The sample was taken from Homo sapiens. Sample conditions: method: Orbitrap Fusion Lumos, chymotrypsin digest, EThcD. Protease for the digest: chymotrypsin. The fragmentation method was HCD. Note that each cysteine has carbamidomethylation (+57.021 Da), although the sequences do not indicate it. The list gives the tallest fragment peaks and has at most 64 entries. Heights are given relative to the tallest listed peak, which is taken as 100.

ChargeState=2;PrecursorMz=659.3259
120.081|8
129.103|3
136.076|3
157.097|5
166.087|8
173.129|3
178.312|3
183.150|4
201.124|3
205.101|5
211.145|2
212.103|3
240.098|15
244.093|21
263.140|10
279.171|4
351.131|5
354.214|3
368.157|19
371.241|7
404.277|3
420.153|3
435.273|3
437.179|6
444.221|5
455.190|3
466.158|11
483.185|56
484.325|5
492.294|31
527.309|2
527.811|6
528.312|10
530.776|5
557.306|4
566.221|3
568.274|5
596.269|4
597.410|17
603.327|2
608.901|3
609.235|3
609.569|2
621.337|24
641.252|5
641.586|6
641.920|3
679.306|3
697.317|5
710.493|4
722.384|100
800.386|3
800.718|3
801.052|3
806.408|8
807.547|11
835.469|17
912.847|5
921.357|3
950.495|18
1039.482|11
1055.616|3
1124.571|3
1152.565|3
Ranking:
* (pyro)-QQQDITEGRLF (0.99)
PTMs: cyclisation to pyroglutamate on the N-terminus
Molecular formula: C57H88N16O20
Monoisotopic mass: 1316.6361 Da
Intensity explained: 69%
Bond coverage: 9 of 10
From protein: FRAS1-related extracellular matrix protein 2 (FREM2, Q5SZK8)
Residues: 644-654
Precursor neutral mass: 1316.637 Da
Order taken from the database: Q1-Q2
Assigned peaks: y6 = 722.384 | b4 = 483.185 | y4 = 492.294 | y5 = 621.337 | internal-QD = 244.093 | b3 = 368.157 | y8 = 950.495 | y7 = 835.469 | b2 = 240.098 | b4-NH3 = 466.158 | b9 = 1039.482 | immonium F = 120.081 | y1 = 166.087 | y9-H2O++ = 530.776 | internal-TEGR = 444.221 | b3-NH3 = 351.131 | b6 = 697.317 | b10-NH3++ = 568.274 | y2 = 279.171 | b5 = 596.269 | b10 = 1152.565 | b6-H2O = 679.306 | a10 = 1124.571 | a2 = 212.103 | a4 = 455.190 | y3 = 435.273 | y5-H2O = 603.327